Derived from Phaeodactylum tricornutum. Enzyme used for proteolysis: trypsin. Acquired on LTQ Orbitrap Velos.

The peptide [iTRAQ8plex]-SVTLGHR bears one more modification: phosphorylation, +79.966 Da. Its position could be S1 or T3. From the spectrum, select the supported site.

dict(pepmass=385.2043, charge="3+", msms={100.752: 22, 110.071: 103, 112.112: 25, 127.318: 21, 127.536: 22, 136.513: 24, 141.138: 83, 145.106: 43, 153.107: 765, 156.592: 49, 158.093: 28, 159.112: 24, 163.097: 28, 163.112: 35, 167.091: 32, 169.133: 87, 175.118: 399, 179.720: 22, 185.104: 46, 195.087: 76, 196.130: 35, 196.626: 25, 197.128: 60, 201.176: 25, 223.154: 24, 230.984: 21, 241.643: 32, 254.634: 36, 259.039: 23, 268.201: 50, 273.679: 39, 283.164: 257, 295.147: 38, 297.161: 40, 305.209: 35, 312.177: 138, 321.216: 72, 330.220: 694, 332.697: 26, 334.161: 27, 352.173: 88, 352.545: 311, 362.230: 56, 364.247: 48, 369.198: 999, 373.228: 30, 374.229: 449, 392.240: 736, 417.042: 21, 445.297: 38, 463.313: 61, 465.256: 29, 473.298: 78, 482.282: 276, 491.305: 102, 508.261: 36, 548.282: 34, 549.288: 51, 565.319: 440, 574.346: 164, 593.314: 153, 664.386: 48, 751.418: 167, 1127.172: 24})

Supporting ion data: b_1+ at 392.240 and b_2+ at 491.305. Fit: T3, not S1. With the modification at T3, the peptide reads [iTRAQ8plex]-SVT[Phospho]LGHR.

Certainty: 0.99
Interpreted peaks:
y_3+	369.198
b_1+	392.240
y_5-H3PO4+	565.319
y_1+	175.118
p-H3PO4+++	352.545
y_4+	482.282
y_5-H3PO4++	283.164
b_3-H3PO4+	574.346
y_2+	312.177
H immonium	110.071
b_2+	491.305
y_3-NH3+	352.173
b_2-H2O+	473.298
int. GH	195.087
a_2+	463.313
y_2++	156.592
a_1+	364.247
y_6-H3PO4+	664.386
y_3++	185.104
y_2-NH3+	295.147
whole tag	305.209
int. GH-CO	167.091
y_4++	241.643
y_4-NH3+	465.256
y_1-NH3+	158.093
y_6-H3PO4++	332.697